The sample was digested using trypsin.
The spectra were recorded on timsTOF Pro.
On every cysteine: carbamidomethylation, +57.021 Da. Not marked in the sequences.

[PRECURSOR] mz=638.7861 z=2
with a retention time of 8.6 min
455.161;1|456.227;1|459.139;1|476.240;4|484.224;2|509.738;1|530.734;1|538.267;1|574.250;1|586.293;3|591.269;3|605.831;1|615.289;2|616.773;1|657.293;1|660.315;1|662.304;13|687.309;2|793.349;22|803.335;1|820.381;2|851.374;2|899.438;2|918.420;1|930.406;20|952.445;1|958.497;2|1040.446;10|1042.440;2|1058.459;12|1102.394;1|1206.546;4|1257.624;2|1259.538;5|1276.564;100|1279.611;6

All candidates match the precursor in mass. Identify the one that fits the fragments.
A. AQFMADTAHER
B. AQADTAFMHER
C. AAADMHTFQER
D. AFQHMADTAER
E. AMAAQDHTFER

D, peptide AFQHMADTAER.

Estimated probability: 99%
Fragment ions:
476.240,y4
484.224,b4
574.250,y5-NH3
591.269,y5
662.304,y6
793.349,y7
930.406,y8
1040.446,y9-H2O
1058.459,y9
1276.564,prec